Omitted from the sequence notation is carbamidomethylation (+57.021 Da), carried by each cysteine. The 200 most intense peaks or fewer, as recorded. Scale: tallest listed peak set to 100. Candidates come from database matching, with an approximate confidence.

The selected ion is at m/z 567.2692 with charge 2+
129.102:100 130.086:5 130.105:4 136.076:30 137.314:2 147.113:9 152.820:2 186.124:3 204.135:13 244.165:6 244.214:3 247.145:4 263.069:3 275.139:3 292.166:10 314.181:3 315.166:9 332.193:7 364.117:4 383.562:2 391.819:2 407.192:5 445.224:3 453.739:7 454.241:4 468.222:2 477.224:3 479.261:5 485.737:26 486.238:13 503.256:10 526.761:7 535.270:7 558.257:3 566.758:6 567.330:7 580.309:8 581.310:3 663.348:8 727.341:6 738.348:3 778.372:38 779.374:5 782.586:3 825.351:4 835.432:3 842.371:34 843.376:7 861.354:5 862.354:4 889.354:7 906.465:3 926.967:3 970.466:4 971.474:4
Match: YKDM[+15.9949]TFQGK
Chance of being right: 0.99
Precursor error: +1.4 ppm
Explained intensity: 83%
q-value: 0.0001
From protein: Probable threonine--tRNA ligase, cytoplasmic (EHI_103730, C4LVL5)
Position in protein: 44-52
Order not shown by the fragments: none
Ions assigned:
  147.113 y1
  204.135 y2
  332.193 y3
  479.261 y4
  580.309 y5
  727.341 y6
  842.371 y7
  970.466 y8
  485.737 y8 2+
  292.166 b2
  407.192 b3
  129.102 y1-H2O
  130.086 y1-NH3
  186.124 y2-H2O
  314.181 y3-H2O
  315.166 y3-NH3
  663.348 y6-CH4SO
  778.372 y7-CH4SO
  825.351 y7-NH3
  906.465 y8-CH4SO
  453.739 y8-CH4SO 2+
  477.224 y8-NH3 2+
  275.139 b2-NH3
  738.348 b6-CH4SO
  535.270 p-CH4SO 2+
  263.069 DM[+15.9949] internal
  364.117 DM[+15.9949]T internal
  136.076 imm(Y)
  130.105 y1-H2O iso1
  454.241 y8-CH4SO 2+ iso1
  486.238 y8 2+ iso1
  581.310 y5 iso1
  779.374 y7-CH4SO iso1
  843.376 y7 iso1
  971.474 y8 iso1

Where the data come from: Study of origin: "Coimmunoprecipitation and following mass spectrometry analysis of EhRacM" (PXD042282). The sample comes from Entamoeba histolytica HM-1:IMSS. Sample conditions: strain: HM-1:IMSS; material: trophozoites; genotype: empty vector (pEhEx-HA mock); treatment: DSP crosslinking; medium: BIS medium; extract: anti-HA co-immunoprecipitation eluate. The digestion used trypsin. Data acquired on Orbitrap Fusion Lumos.